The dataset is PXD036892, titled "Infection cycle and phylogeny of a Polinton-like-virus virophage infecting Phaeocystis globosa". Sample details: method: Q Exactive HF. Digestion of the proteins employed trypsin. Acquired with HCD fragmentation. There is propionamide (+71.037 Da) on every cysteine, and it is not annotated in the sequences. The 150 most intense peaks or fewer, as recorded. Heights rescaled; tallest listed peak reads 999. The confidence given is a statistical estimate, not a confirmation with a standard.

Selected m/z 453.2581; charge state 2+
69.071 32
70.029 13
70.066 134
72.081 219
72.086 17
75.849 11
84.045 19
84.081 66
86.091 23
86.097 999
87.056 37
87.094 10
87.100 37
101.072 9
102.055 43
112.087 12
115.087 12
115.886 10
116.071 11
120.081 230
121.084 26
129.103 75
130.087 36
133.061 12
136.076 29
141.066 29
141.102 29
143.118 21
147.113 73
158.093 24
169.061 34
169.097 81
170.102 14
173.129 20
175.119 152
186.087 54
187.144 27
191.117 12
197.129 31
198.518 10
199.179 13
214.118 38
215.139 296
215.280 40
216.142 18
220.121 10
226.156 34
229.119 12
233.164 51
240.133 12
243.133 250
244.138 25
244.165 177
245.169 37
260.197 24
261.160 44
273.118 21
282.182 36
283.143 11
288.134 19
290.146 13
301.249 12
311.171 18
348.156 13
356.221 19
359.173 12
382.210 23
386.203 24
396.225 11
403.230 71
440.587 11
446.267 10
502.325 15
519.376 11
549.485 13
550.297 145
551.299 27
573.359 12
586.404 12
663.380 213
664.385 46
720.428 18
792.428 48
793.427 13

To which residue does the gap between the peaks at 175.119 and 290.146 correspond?
That is a gap of 115.027, so it matches asparagine (N) with deamidation (residue mass 115.027).

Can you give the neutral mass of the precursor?
904.502 Da, calculated as (m/z − 1.00728) × 2.

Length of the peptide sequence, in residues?
7 residues in total.

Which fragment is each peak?
84.05 imm E-H2O, 86.10 imm L/I, 87.10 imm L/I iso1, 102.06 imm E, 112.09 imm R-NH3, 120.08 imm F, 121.08 imm F iso1, 158.09 y1-NH3, 175.12 y1, 215.14 a2, 216.14 a2 iso1, 233.16 internal LF-CO, 243.13 b2, 244.14 b2 iso1, 261.16 internal LF, 273.12 y2-NH3, 290.15 y2, 356.22 b3, 550.30 y4, 551.30 y4 iso1, 663.38 y5, 664.39 y5 iso1, 792.43 y6, 793.43 y6 iso1

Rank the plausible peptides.
- LELLFN[Deamidated]R (85%)
- LELFLN[Deamidated]R (10%)

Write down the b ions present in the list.
b2 and b3.